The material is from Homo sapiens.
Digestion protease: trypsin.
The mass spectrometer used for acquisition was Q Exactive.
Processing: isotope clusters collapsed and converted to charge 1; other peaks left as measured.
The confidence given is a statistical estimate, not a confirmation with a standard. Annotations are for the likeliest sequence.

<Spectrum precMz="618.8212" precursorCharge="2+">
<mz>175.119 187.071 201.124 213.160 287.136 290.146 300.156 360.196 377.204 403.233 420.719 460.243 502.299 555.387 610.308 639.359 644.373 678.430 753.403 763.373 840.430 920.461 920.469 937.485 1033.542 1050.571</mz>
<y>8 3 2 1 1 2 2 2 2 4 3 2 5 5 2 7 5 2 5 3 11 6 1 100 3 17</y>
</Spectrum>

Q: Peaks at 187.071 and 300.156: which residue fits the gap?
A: A gap of 113.085 fits leucine or isoleucine (L/I), residue mass 113.084.

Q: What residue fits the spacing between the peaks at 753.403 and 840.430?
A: Spacing 87.027 -> serine (S), residue mass 87.032.

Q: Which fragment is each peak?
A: 937.485 [y8], 1050.571 [y9], 840.430 [y7], 175.119 [y1], 639.359 [y5], 920.461 [y8-NH3], 502.299 [y4], 753.403 [y6], 403.233 [y3], 420.719 [y7++], 187.071 [b2], 1033.542 [y9-NH3], 290.146 [y2], 610.308 [parent-NH3++], 300.156 [b3], 460.243 [y8-H2O++], 377.204 [y6++], 213.160 [internal-VI]

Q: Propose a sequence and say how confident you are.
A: ADLPSNHVIDR (prob. 99%)

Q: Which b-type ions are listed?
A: b2 and b3.

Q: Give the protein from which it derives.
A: Protein arginine N-methyltransferase 5 (PRMT5, O14744), residues 210 to 220.

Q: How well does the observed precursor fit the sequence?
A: The error is +1.6 ppm, given a calculated m/z of 618.8202.